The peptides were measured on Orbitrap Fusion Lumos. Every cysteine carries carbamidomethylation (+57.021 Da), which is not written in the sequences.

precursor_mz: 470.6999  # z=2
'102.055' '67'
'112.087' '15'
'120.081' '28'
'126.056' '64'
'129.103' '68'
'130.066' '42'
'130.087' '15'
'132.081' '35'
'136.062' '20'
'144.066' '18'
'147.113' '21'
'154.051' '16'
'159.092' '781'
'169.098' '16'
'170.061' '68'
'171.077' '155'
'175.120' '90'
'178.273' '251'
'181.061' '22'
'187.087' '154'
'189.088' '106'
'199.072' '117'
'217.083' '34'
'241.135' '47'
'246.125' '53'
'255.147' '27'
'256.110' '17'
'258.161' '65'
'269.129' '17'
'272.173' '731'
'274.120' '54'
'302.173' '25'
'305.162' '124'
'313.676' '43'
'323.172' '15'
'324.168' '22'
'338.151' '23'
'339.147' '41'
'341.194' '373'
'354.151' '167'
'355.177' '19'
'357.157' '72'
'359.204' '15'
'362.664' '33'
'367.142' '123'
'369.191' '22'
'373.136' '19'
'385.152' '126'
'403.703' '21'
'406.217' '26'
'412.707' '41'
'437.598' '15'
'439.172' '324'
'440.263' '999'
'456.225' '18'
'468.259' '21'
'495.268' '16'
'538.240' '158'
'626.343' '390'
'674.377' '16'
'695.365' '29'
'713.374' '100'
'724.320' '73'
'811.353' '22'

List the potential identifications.
ESWVS(+79.97)PR
Confidence: almost certain
Next best: nothing close

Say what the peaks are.
175.120: y1, 272.173: y2, 439.172: y3, 538.240: y4, 724.320: y5, 362.664: y5(2+), 811.353: y6, 217.083: b2, 255.147: y2-NH3, 341.194: y3-H3PO4, 440.263: y4-H3PO4, 626.343: y5-H3PO4, 313.676: y5-H3PO4(2+), 354.151: y5-NH3(2+), 713.374: y6-H3PO4, 199.072: b2-H2O, 385.152: b3-H2O, 102.055: a1, 189.088: a2, 246.125: internal-SW-CO, 256.110: internal-SW-H2O, 274.120: internal-SW, 112.087: R-NH3 immonium, 159.092: W immonium

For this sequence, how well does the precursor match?
The calculated value is m/z 470.6999, and the resulting error is +0.1 ppm.